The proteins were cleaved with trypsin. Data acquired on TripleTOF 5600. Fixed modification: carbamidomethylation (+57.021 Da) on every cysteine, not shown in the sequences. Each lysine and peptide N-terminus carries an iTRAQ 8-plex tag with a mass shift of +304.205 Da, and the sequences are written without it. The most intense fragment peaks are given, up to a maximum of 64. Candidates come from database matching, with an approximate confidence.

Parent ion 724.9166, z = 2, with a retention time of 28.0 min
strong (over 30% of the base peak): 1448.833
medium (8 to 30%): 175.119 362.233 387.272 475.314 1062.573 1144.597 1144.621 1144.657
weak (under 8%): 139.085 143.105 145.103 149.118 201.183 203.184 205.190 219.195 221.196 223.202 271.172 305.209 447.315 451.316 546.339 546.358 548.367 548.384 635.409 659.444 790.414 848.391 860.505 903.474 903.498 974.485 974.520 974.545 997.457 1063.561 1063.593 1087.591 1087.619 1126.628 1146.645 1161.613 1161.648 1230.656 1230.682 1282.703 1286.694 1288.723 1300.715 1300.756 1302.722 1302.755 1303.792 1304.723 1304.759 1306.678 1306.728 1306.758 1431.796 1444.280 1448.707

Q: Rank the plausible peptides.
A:
1. GLALSNSDVIR [99%]

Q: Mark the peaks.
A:
prec 1448.833
b9-17 1144.621
y3 387.272
y1 175.119
b1 362.233
b8 1062.573
b2 475.314
y9 974.520
b3 546.358
a2 447.315
y7 790.414
y10 1087.619
b4 659.444
y8 903.498
y2-17 271.172
b9 1161.648
b6 860.505

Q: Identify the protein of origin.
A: Ubiquitin carboxyl-terminal hydrolase (UCHL5, A0ABI7Y4R4), residues 139 to 149.

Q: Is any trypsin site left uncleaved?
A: Count: 0.

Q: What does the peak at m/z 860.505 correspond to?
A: It is b6 at m/z 860.505: the first 6 residues (GLALSN), charge 1+.